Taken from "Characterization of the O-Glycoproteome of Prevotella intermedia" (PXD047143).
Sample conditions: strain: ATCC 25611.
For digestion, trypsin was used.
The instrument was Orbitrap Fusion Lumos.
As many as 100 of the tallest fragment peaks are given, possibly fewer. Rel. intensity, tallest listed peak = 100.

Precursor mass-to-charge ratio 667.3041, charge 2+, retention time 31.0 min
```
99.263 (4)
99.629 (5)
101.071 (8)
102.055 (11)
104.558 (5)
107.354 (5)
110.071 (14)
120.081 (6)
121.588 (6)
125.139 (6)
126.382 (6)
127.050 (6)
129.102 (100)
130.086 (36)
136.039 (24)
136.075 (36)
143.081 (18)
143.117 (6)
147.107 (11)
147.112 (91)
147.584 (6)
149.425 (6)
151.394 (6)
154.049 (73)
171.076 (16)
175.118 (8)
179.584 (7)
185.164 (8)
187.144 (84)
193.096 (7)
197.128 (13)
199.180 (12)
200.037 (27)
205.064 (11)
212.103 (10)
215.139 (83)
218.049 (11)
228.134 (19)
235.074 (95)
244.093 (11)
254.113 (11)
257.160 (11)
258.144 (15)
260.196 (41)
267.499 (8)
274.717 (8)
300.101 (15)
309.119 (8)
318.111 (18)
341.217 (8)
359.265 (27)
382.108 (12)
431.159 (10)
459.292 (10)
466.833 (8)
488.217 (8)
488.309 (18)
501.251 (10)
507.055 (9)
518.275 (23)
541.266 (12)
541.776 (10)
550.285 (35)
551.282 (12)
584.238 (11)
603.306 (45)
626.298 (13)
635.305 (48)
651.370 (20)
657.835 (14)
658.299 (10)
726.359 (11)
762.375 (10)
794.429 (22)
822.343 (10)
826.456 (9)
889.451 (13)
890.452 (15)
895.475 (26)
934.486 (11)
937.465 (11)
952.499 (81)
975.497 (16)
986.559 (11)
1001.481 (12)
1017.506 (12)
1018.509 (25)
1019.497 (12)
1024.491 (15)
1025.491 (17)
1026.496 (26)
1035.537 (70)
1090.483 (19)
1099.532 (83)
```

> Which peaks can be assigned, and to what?
147.112 y1, 260.196 y2, 359.265 y3, 488.309 y4, 651.370 y5, 952.499 y8, 1099.532 y9, 235.074 b2, 382.108 b3, 129.102 y1-H2O, 130.086 y1-NH3, 934.486 y8-H2O, 1035.537 y9-CH4SO, 541.266 y9-H2O 2+, 171.076 b2-CH4SO, 318.111 b3-CH4SO, 635.305 p-CH4SO 2+, 658.299 p-H2O 2+, 102.055 Imm-E, 136.075 Imm-Y

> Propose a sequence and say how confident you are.
- SM(+15.99)M(+15.99)ATEYEVIK | 99%

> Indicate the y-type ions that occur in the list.
y1, y2, y3, y4, y5, y8 and y9.

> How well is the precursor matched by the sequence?
Calculated m/z 667.3043 implies an error of -0.4 ppm.